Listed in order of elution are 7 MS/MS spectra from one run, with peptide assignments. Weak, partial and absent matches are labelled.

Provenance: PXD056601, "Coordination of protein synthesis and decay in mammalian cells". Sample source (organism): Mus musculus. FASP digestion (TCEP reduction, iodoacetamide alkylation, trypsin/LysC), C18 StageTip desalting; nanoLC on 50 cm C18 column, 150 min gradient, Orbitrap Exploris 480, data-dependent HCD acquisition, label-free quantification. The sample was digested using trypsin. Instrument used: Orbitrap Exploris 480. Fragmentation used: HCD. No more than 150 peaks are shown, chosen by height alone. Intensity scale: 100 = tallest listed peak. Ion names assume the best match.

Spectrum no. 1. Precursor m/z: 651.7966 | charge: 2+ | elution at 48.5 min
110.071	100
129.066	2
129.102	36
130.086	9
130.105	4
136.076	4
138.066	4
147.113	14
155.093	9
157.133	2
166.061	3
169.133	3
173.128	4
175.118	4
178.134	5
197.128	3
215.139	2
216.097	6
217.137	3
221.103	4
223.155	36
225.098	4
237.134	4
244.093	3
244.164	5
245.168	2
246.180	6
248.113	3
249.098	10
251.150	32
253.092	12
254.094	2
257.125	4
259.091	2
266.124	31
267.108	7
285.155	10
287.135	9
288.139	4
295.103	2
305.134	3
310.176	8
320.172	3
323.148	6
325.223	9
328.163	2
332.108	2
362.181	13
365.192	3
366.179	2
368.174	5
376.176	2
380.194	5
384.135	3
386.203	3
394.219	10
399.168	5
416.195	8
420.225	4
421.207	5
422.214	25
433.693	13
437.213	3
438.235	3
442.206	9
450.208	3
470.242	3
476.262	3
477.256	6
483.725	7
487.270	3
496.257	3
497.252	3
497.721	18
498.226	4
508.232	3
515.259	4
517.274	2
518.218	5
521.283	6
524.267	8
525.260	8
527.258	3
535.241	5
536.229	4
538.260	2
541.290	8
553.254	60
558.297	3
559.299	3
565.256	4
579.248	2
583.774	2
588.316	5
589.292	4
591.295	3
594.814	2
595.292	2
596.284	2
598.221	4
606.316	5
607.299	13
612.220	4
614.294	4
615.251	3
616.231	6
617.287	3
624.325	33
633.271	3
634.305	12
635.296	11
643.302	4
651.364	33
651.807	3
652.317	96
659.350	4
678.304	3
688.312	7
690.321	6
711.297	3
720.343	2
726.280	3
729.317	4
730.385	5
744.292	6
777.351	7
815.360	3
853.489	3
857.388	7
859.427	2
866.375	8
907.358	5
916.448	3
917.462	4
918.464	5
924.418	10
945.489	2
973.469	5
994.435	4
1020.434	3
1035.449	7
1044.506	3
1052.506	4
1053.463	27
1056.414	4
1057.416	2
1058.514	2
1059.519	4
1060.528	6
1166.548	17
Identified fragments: 175.12 (y1); 259.09 (b2); 287.14 (y2-NH3); 288.14 (y2-NH3 iso1); 421.21 (y9-H2O++); 450.21 (y10-NH3++); 517.27 (y5); 588.32 (y6); 659.35 (y7); 730.39 (y8); 859.43 (y9); 916.45 (y10); 973.47 (y11); 1044.51 (y12)
Peptide call: EEAGGEAAAAAAER [very likely]
Precursor mass error: -4.7 ppm | Order taken from the database: A10-E13

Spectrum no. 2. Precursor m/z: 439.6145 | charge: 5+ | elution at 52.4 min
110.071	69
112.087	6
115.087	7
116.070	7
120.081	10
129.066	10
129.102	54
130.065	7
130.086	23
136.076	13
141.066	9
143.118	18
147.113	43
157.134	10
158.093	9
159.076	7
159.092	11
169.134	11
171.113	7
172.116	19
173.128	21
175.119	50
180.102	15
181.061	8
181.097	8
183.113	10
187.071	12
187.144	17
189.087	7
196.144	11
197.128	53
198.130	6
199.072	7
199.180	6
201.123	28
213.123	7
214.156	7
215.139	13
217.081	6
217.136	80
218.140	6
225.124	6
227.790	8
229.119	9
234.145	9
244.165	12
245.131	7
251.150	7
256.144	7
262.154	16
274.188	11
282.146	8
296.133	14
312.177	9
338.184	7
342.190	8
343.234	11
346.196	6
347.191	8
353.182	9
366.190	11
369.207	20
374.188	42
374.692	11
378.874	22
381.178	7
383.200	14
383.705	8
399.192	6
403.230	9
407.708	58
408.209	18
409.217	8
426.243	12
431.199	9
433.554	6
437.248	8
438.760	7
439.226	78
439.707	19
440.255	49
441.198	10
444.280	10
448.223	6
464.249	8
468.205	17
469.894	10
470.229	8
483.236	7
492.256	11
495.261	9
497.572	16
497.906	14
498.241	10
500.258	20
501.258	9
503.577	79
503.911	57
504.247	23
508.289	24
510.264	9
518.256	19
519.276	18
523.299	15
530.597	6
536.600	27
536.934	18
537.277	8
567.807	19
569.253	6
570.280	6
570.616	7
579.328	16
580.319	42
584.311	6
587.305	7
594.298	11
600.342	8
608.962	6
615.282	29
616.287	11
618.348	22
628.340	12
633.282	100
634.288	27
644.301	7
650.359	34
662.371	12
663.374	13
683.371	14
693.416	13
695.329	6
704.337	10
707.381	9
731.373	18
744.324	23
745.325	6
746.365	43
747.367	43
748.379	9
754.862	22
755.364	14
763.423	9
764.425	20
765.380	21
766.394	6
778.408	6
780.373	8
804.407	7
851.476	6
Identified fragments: 110.07 (imm H); 112.09 (imm R-NH3); 158.09 (y1-NH3); 175.12 (y1); 214.16 (a2); 225.12 (b2-NH3); 312.18 (y2); 353.18 (b3-H2O); 468.21 (b4-H2O); 469.89 (y11+++); 470.23 (y11+++ iso1); 500.26 (y4); 501.26 (y4 iso1); 503.58 (y12+++); 503.91 (y12+++ iso1); 504.25 (y12+++ iso2); 536.60 (y13+++); 536.93 (y13+++ iso1); 569.25 (b5-H2O); 570.28 (y14+++); 570.62 (y14+++ iso1); 615.28 (y5); 616.29 (y5 iso1); 695.33 (y11-H2O++); 704.34 (y11++); 744.32 (y6); 745.33 (y6 iso1); 754.86 (y12++); 755.36 (y12++ iso1)
Peptide call: QLEDTVTLRQEHEDSTHR [very likely]
Precursor mass error: -2.2 ppm | Order taken from the database: Q1-D4, L8-H12, S15-T16
Further peaks fit a co-eluting peptide: SAHLTNPWNEHKPVK [z=4] - 147.11 (y1); 159.08 (b2); 296.13 (b3); 343.23 (y3); 409.22 (b4); 510.26 (b5); 851.48 (y7)

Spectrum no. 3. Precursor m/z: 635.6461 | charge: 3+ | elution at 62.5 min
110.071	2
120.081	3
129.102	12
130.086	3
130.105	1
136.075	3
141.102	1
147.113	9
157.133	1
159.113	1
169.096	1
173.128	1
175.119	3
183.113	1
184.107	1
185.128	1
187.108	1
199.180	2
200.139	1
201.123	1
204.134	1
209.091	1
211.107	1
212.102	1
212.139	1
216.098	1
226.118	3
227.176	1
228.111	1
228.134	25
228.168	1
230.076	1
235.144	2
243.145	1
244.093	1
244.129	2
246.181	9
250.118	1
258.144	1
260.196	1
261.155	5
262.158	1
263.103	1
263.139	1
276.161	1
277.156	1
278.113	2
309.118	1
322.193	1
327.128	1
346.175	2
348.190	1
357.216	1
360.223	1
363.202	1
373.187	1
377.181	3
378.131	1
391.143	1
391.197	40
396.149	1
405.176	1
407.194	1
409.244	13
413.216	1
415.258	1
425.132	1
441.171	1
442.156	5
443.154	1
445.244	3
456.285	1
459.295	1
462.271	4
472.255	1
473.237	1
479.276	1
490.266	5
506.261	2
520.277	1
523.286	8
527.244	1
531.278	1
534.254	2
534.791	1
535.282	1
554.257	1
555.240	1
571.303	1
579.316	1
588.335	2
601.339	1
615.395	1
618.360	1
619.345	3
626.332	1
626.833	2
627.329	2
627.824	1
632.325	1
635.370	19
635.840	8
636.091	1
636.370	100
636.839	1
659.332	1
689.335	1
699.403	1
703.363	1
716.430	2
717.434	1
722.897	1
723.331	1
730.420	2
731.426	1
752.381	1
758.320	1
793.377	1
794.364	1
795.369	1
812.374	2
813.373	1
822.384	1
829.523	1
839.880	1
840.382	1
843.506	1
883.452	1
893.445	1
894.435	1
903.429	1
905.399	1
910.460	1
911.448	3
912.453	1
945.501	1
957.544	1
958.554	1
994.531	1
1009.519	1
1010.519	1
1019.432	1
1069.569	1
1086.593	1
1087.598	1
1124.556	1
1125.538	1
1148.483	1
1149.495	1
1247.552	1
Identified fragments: 110.07 (imm H); 120.08 (imm F); 129.10 (y1-H2O); 130.09 (y1-NH3); 130.11 (y1-H2O iso1); 147.11 (y1); 199.18 (a2); 227.18 (b2); 258.14 (y2-H2O); 413.22 (y3); 415.26 (b4); 839.88 (y14++); 840.38 (y14++ iso1); 905.40 (y7); 1019.43 (y8); 1148.48 (y9); 1149.50 (y9 iso1); 1247.55 (y10)
Peptide call: LLTSDKVENFSEEHEK [very likely]
Precursor mass error: +0.1 ppm | Order taken from the database: T3-S4, D5-K6, F10-E13, H14-E15
Further peaks fit a co-eluting peptide: LAENIDAQLKR [z=2] - 175.12 (y1); 185.13 (b2); 615.40 (y5); 730.42 (y6); 843.51 (y7); 957.54 (y8); 1086.59 (y9)

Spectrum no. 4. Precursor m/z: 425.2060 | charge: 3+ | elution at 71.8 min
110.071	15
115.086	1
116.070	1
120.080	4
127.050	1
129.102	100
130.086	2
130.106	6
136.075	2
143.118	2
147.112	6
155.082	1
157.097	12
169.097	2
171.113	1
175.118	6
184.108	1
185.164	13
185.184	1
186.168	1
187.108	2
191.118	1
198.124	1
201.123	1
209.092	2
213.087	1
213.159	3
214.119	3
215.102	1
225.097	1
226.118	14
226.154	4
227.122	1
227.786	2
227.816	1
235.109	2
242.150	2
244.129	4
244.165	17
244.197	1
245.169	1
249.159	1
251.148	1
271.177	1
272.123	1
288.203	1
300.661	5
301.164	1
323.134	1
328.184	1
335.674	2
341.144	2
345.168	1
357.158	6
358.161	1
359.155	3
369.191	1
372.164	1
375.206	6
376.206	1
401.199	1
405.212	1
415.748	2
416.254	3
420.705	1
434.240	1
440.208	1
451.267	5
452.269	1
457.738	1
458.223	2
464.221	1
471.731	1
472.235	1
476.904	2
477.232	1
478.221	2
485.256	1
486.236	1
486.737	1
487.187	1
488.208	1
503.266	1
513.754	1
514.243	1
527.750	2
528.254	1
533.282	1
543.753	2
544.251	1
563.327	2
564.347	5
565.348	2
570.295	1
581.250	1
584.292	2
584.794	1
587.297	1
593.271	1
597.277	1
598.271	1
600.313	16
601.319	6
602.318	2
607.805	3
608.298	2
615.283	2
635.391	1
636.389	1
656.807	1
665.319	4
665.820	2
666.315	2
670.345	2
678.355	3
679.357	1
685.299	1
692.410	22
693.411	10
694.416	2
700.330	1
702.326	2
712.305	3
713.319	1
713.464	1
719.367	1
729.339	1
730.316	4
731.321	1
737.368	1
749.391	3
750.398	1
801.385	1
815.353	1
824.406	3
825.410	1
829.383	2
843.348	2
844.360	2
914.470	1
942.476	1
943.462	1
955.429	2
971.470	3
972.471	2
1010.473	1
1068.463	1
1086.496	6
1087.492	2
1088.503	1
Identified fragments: 120.08 (imm F); 136.08 (imm Y); 175.12 (y1); 213.09 (b2-H2O); 401.20 (y6++); 457.74 (y7++); 485.26 (y3); 513.75 (y8-NH3++); 700.33 (y5); 801.39 (y6); 914.47 (y7)
Peptide call: TEELTTNYFR [long shot]
Further peaks fit a co-eluting peptide: GVIVDKDFSHPQMPK [z=4] - 147.11 (y1); 157.10 (b2); 244.17 (y2); 375.21 (y3); 503.27 (y4); 600.31 (y5); 824.41 (y7); 971.47 (y8)

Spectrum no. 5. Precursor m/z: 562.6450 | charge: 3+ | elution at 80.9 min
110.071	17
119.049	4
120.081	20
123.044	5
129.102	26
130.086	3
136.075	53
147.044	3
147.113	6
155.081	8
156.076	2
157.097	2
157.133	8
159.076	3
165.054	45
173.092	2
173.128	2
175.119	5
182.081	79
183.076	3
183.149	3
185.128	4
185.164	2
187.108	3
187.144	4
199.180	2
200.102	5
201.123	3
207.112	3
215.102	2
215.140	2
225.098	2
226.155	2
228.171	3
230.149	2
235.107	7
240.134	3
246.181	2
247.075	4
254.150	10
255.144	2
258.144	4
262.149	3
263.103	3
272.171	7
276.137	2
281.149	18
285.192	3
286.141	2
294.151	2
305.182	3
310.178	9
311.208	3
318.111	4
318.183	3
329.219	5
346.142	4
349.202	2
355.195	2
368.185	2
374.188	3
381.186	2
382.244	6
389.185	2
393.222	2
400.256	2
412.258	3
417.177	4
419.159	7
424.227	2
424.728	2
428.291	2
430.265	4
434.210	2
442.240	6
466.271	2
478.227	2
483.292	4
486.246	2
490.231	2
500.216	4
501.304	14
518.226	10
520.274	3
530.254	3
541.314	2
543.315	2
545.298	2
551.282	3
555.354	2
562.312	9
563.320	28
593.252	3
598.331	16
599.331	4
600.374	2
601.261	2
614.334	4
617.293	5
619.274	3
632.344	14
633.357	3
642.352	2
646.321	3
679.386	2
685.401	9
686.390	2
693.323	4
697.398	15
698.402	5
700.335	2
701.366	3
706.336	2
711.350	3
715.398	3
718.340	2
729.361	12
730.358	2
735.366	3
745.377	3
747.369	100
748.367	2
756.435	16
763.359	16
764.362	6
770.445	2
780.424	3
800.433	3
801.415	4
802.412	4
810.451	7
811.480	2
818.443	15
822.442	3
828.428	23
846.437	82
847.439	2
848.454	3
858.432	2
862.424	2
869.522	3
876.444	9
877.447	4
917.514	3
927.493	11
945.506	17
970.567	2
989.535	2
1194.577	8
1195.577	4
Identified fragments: 110.07 (imm H); 120.08 (imm F); 129.10 (y1-H2O); 130.09 (y1-NH3); 147.11 (y1); 201.12 (y2-NH3); 207.11 (a2); 235.11 (b2); 262.15 (y5-H2O++); 305.18 (y3); 349.20 (y7++); 424.23 (y4-H2O); 442.24 (y4); 478.23 (b4); 593.25 (b5); 598.33 (y6); 599.33 (y6 iso1); 614.33 (b12-NH3++); 679.39 (y7-H2O); 697.40 (y7); 698.40 (y7 iso1); 735.37 (a7); 763.36 (b7); 764.36 (b7 iso1); 848.45 (a8); 858.43 (b8-H2O); 876.44 (b8); 877.45 (b8 iso1); 989.54 (b9)
Peptide call: FSDKDGLLIVGVHSAK [very likely]
Precursor mass error: -1.0 ppm | Order taken from the database: F1-S2, D3-K4, G6-L7, G11-V12, S14-A15

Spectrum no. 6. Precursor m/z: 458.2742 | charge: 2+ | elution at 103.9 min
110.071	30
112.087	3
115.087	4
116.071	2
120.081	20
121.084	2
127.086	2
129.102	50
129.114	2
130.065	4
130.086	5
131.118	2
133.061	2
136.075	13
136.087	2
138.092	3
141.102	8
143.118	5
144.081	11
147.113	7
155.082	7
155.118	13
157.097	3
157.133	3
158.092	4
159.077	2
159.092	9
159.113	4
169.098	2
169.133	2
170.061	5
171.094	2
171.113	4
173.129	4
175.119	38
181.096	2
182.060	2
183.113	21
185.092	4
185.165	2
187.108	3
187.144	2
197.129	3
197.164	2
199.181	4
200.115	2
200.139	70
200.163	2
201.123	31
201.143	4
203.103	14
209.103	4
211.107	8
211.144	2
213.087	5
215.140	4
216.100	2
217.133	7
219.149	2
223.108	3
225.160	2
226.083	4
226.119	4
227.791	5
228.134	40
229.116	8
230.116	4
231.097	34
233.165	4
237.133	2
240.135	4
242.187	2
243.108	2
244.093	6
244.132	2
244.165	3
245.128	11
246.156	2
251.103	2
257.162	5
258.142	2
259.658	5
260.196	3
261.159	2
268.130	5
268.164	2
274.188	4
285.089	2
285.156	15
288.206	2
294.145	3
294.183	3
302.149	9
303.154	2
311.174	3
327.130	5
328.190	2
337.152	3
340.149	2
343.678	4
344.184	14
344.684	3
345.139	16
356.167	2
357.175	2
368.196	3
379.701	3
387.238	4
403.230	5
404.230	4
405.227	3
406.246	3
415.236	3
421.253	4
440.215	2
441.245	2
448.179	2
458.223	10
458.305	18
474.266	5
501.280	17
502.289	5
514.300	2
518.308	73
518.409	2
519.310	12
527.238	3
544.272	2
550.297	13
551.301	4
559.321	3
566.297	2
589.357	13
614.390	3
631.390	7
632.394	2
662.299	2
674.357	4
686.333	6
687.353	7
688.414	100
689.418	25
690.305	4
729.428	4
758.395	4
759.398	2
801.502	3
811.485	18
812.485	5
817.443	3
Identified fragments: 112.09 (imm R-NH3); 120.08 (imm F); 121.08 (imm F iso1); 129.11 (imm R); 143.12 (int. LG-CO); 158.09 (y1-NH3); 171.11 (int. LG); 175.12 (y1); 200.14 (a2); 201.14 (a2 iso1); 211.11 (b2-NH3); 211.14 (int. LP); 217.13 (int. PF-CO); 228.13 (b2); 245.13 (int. PF); 257.16 (a3); 259.66 (y4++); 268.13 (b3-NH3); 268.16 (int. GLP); 274.19 (y2); 285.16 (b3); 415.24 (int. GLPF); 421.25 (y3); 501.28 (y4-NH3); 518.31 (y4); 519.31 (y4 iso1); 631.39 (y5); 632.39 (y5 iso1); 688.41 (y6); 689.42 (y6 iso1); 801.50 (y7)
Peptide call: NLGLPFVR [near certain]
Precursor mass error: +0.1 ppm | Order taken from the database: none

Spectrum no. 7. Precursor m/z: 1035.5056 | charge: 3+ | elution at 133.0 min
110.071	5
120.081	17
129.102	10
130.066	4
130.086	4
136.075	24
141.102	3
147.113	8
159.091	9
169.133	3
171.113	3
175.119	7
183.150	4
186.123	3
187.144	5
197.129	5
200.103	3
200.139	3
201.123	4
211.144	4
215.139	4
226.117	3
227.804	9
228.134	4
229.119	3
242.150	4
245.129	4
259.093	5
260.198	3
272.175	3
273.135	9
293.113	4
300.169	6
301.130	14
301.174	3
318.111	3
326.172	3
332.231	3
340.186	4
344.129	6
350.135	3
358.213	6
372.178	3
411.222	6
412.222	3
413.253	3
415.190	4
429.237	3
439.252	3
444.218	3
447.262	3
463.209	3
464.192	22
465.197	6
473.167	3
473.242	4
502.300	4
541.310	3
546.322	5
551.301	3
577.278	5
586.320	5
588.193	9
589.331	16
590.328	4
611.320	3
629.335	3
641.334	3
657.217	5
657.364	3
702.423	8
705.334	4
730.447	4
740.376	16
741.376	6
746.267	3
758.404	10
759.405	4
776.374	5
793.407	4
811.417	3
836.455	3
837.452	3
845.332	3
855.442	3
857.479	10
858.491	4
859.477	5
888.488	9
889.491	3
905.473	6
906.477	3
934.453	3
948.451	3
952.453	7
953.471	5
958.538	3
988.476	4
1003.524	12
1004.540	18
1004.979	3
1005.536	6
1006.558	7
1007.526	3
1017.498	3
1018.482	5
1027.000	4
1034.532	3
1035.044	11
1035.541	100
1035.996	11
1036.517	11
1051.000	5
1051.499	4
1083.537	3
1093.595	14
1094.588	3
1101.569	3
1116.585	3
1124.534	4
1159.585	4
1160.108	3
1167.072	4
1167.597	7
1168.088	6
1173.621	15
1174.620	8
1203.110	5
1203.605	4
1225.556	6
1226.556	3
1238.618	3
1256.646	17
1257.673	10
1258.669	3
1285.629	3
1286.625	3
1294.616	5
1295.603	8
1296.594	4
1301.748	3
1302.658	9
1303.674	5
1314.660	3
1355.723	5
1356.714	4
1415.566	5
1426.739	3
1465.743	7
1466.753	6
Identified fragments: 120.08 (imm F); 129.10 (y1-H2O); 130.09 (y1-NH3); 136.08 (imm Y); 147.11 (y1); 169.13 (a2); 197.13 (b2); 332.23 (y3); 340.19 (int. PLE); 344.13 (int. PMD); 411.22 (int. PLEA); 412.22 (int. PLEA iso1); 439.25 (b4); 447.26 (y4); 473.17 (int. PMDE); 546.32 (y5); 730.45 (y7); 758.40 (b7); 759.41 (b7 iso1); 857.48 (b8); 859.48 (y8); 1004.54 (b9); 1005.54 (b9 iso1); 1006.56 (y9); 1051.00 (y19++); 1051.50 (y19++ iso1); 1093.60 (y10); 1124.53 (y20++); 1238.62 (y11-H2O); 1256.65 (y11); 1355.72 (y12); 1426.74 (y13)
Peptide call: VPLEATFVFPMDEDSAVYSFEALVDGKK [near certain]
Precursor mass error: -4.8 ppm | Order taken from the database: V1-P2, L3-E4, A5-F7, P10-S15, A22-L23, G26-K27